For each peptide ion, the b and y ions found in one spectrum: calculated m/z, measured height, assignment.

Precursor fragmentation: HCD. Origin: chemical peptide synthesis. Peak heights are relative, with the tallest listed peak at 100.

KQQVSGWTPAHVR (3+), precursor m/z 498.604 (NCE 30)
  175.119 | 4% "y1"
  206.127 | 3% "y3^2"
  241.645 | 1% "y4^2"
  257.161 | 2% "b2"
  274.187 | 2% "y2"
  286.164 | 1% "b5^2"
  290.172 | 51% "y5^2"
  340.696 | 11% "y6^2"
  385.219 | 3% "b3"
  407.714 | 2% "b7^2"
  411.246 | 9% "y3"
  458.238 | 3% "b8^2"
  462.246 | 1% "y8^2"
  482.283 | 11% "y4"
  484.288 | 5% "b4"
  505.762 | 2% "y9^2"
  555.296 | 1% "y10^2"
  571.320 | 3% "b5"
  579.336 | 100% "y5"
  610.812 | 2% "b11^2"
  619.325 | 1% "y11^2"
  628.341 | 13% "b6"
  680.384 | 11% "y6"
  683.355 | 2% "y12^2"
  814.421 | 16% "b7"
  866.463 | 1% "y7"
  915.468 | 7% "b8"
  923.485 | 1% "y8"
  1010.517 | 2% "y9"
  1083.558 | 1% "b10"
  1109.585 | 1% "y10"

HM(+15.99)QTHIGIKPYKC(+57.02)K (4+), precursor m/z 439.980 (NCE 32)
  147.113 | 35% "y1"
  285.102 | 10% "b2"
  307.143 | 78% "y2"
  326.137 | 70% "b5^2"
  348.181 | 100% "y5^2"
  369.551 | 5% "y9^3"
  382.679 | 16% "b6^2"
  387.206 | 17% "b10^3"
  411.190 | 57% "b7^2"
  412.228 | 23% "y6^2"
  413.160 | 6% "b3"
  415.238 | 18% "y10^3"
  435.238 | 40% "y3"
  467.732 | 16% "b8^2"
  484.259 | 82% "b12^3"
  497.281 | 79% "y8^2"
  514.208 | 14% "b4"
  531.779 | 13% "b9^2"
  537.603 | 11% "b13^3"
  540.618 | 9% "y13^3"
  553.823 | 67% "y9^2"
  598.302 | 36% "y4"
  622.353 | 14% "y10^2"
  651.267 | 29% "b5"
  672.876 | 12% "y11^2"
  695.354 | 89% "y5"

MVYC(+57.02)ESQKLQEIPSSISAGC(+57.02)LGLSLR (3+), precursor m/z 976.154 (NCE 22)
  175.119 | 5% "y1"
  231.116 | 5% "b2"
  288.203 | 3% "y2"
  375.235 | 14% "y3"
  394.180 | 3% "b3"
  488.319 | 6% "y4"
  545.341 | 11% "y5"
  554.210 | 3% "b4"
  570.265 | 4% "b9^2"
  634.294 | 22% "b10^2"
  658.425 | 4% "y6"
  683.253 | 4% "b5"
  698.815 | 96% "b11^2"
  709.377 | 100% "y14^2"
  755.357 | 35% "b12^2"
  765.919 | 12% "y15^2"
  803.884 | 5% "b13^2"
  818.455 | 11% "y7"
  875.477 | 33% "y8"
  890.916 | 4% "b15^2"
  898.343 | 6% "b7"
  946.514 | 19% "y9"
  990.974 | 4% "b17^2"
  1026.438 | 5% "b8"
  1033.546 | 44% "y10"
  1139.522 | 9% "b9"
  1146.630 | 8% "y11"
  1233.662 | 4% "y12"
  1267.581 | 7% "b10"
  1320.694 | 6% "y13"
  1396.624 | 14% "b11"
  1417.747 | 70% "y14"
  1509.708 | 44% "b12"

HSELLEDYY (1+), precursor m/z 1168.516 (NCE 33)
  182.081 | 2% "y1"
  225.098 | 86% "b2"
  345.145 | 6% "y2"
  354.141 | 92% "b3"
  467.225 | 100% "b4"
  580.309 | 45% "b5"
  709.352 | 26% "b6"
  824.378 | 50% "b7"
  987.442 | 11% "b8"

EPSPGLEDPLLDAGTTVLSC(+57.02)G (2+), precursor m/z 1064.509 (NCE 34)
  227.103 | 3% "b2"
  236.070 | 100% "y2"
  314.135 | 9% "b3"
  323.102 | 52% "y3"
  436.186 | 18% "y4"
  581.293 | 17% "b6"
  710.336 | 13% "b7"
  825.362 | 28% "b8"
  922.415 | 11% "b9"
  1035.499 | 50% "b10"
  1148.583 | 28% "b11"
  1263.610 | 21% "b12"
  1334.647 | 11% "b13"
  1391.669 | 4% "b14"
  1492.717 | 5% "b15"

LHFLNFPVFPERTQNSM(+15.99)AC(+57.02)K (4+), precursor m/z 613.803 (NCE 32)
  147.113 | 23% "y1"
  251.150 | 14% "b2"
  307.143 | 8% "y2"
  386.711 | 6% "b6^2"
  398.219 | 10% "b3"
  435.237 | 7% "b7^2"
  446.536 | 12% "y11^3"
  495.559 | 3% "y12^3"
  511.303 | 6% "b4"
  556.253 | 3% "y9^2"
  558.305 | 6% "b9^2"
  560.933 | 9% "y14^3"
  576.307 | 9% "b14^3"
  614.321 | 100% "b15^3"
  620.774 | 5% "y10^2"
  625.346 | 30% "b5"
  669.300 | 84% "y11^2"
  742.835 | 62% "y12^2"
  749.404 | 5% "b12^2"
  772.414 | 70% "b6"
  792.369 | 22% "y13^2"
  799.928 | 7% "b13^2"
  840.895 | 21% "y14^2"
  968.535 | 11% "b8"

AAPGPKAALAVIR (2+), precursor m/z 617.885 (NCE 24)
  143.081 | 1% "b2"
  175.119 | 3% "y1"
  240.134 | 1% "b3"
  297.156 | 1% "b4"
  469.811 | 4% "y9^2"
  498.322 | 1% "y10^2"
  546.848 | 100% "y11^2"
  582.367 | 4% "y12^2"
  642.430 | 1% "y6"
  713.467 | 1% "y7"
  938.615 | 2% "y9"
  947.567 | 1% "b11"
  995.636 | 2% "y10"
  1060.651 | 1% "b12"
  1092.689 | 2% "y11"

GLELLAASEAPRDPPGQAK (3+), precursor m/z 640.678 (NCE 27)
  147.113 | 4% "y1"
  171.113 | 28% "b2"
  300.155 | 36% "b3"
  413.239 | 30% "b4"
  434.735 | 2% "y8^2"
  483.262 | 35% "y9^2"
  518.780 | 28% "y10^2"
  526.324 | 14% "b5"
  583.302 | 15% "y11^2"
  597.361 | 11% "b6"
  626.818 | 45% "y12^2"
  662.336 | 63% "y13^2"
  662.349 | 63% "b13^2"
  668.398 | 8% "b7"
  697.855 | 100% "y14^2"
  710.875 | 2% "b14^2"
  754.397 | 60% "y15^2"
  810.939 | 22% "y16^2"
  875.460 | 17% "y17^2"
  955.509 | 2% "b10"
  965.516 | 31% "y9"
  1036.553 | 5% "y10"
  1252.628 | 2% "y12"

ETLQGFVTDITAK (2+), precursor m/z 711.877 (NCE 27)
  147.113 | 3% "y1"
  218.150 | 5% "y2"
  231.098 | 15% "b2"
  319.198 | 16% "y3"
  344.182 | 6% "b3"
  374.216 | 1% "y7^2"
  432.282 | 8% "y4"
  447.750 | 1% "y8^2"
  472.240 | 7% "b4"
  529.262 | 4% "b5"
  540.290 | 9% "y10^2"
  547.309 | 9% "y5"
  596.832 | 11% "y11^2"
  647.356 | 2% "y12^2"
  648.356 | 36% "y6"
  676.330 | 3% "b6"
  747.425 | 42% "y7"
  775.398 | 1% "b7"
  894.493 | 21% "y8"
  951.515 | 100% "y9"
  991.473 | 1% "b9"
  1079.573 | 27% "y10"
  1104.557 | 1% "b10"
  1192.657 | 7% "y11"
  1293.705 | 1% "y12"

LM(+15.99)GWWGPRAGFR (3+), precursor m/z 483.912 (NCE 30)
  175.119 | 6% "y1"
  261.127 | 4% "b2"
  318.148 | 1% "b3"
  352.204 | 1% "y6^2"
  379.209 | 1% "y3"
  380.714 | 8% "y7^2"
  450.246 | 1% "y4"
  473.754 | 12% "y8^2"
  566.794 | 7% "y9^2"
  595.304 | 100% "y10^2"
  668.822 | 28% "y11^2"

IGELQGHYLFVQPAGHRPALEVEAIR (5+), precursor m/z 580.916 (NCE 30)
  171.113 | 4% "b2"
  175.119 | 4% "y1"
  288.203 | 1% "y2"
  300.155 | 3% "b3"
  359.240 | 4% "y3"
  413.239 | 1% "b4"
  430.914 | 1% "y11^3"
  449.725 | 2% "b8^2"
  449.921 | 1% "y12^3"
  473.600 | 1% "y13^3"
  488.283 | 4% "y4"
  499.287 | 1% "y9^2"
  505.951 | 15% "y14^3"
  541.298 | 1% "b5"
  577.338 | 1% "y10^2"
  579.801 | 4% "b10^2"
  587.351 | 4% "y5"
  629.335 | 1% "b11^2"
  645.867 | 3% "y11^2"
  674.378 | 17% "y12^2"
  693.364 | 1% "b12^2"
  709.897 | 12% "y13^2"
  716.394 | 2% "y6"
  735.378 | 2% "b7"
  758.423 | 100% "y14^2"
  787.426 | 1% "y21^3"
  805.920 | 1% "b15^2"
  822.452 | 7% "y15^2"
  867.806 | 1% "y23^3"
  871.987 | 3% "y16^2"
  898.442 | 6% "b8"
  945.521 | 2% "y17^2"
  997.568 | 3% "y9"
  1002.063 | 1% "y18^2"
  1011.526 | 3% "b9"
  1157.608 | 1% "b21^2"
  1158.594 | 4% "b10"
  1257.663 | 1% "b11"

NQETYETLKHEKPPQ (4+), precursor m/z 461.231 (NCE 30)
  147.076 | 23% "y1"
  243.109 | 35% "b2"
  244.129 | 21% "y2"
  341.182 | 84% "y3"
  359.873 | 11% "y9^3"
  368.193 | 30% "y6^2"
  372.151 | 14% "b3"
  402.887 | 6% "y10^3"
  432.240 | 21% "y7^2"
  457.242 | 28% "y11^3"
  469.277 | 13% "y4"
  473.199 | 22% "b4"
  488.782 | 25% "y8^2"
  490.924 | 35% "y12^3"
  533.939 | 3% "y13^3"
  539.306 | 100% "y9^2"
  598.320 | 19% "y5"
  603.828 | 94% "y10^2"
  685.359 | 32% "y11^2"
  735.378 | 26% "y6"
  735.883 | 7% "y12^2"
  863.473 | 4% "y7"